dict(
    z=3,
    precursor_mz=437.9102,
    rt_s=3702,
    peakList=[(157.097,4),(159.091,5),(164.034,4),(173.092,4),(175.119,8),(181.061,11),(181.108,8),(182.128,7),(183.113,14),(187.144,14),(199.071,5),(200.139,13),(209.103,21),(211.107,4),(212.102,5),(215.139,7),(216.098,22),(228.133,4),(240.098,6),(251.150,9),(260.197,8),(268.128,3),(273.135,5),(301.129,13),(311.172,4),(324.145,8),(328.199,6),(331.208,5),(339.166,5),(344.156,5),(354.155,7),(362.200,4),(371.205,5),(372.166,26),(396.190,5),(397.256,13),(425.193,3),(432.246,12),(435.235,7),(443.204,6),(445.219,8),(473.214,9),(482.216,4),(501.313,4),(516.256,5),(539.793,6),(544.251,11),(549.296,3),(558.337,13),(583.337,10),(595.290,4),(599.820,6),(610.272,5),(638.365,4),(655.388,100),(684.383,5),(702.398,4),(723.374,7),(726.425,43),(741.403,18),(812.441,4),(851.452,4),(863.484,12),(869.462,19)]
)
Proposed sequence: ITAYHAPGGLGVR
Posterior probability: 0.99
Could also be: none
Modified residues: none
Monoisotopic mass: 1310.7095 Da
Error: -0.6 ppm
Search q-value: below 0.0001
Source protein: Biotin carboxylase (accC, Q5LUP3)
Position in protein: 353-365
Neutral mass: 1310.709 Da
Order not fixed by the main ion series: A3-Y4, G9-L10, G11-V12
Annotation: 175.119 [y1+]; 187.144 [a2+]; 212.102 [internal-PGG]; 215.139 [b2+]; 228.133 [internal-GGL]; 328.199 [y7++]; 331.208 [y3+]; 372.166 [internal-AYH]; 432.246 [y9++]; 443.204 [internal-AYHA]; 473.214 [internal-TAYH]; 501.313 [y5+]; 549.296 [y11++]; 558.337 [y6+]; 599.820 [y12++]; 638.365 [y7-NH3+]; 655.388 [y7+]; 726.425 [y8+]; 863.484 [y9+]
Probable co-eluting peptide: SQQVGAGTWHLK (3+), giving 216.098 [b2+]; 260.197 [y2+]; 344.156 [b3+]; 397.256 [y3+]; 583.337 [y4+]; 684.383 [y5+]; 741.403 [y6+]; 812.441 [y7+]; 869.462 [y8+]

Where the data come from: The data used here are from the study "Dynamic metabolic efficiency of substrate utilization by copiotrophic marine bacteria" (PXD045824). Species listed for the study: Alteromonas macleodii and Ruegeria pomeroyi DSS-3. Sample conditions: strain: DSS-3; material: cells; medium: acetate. The enzyme used for digestion was trypsin. The instrument was Orbitrap Fusion.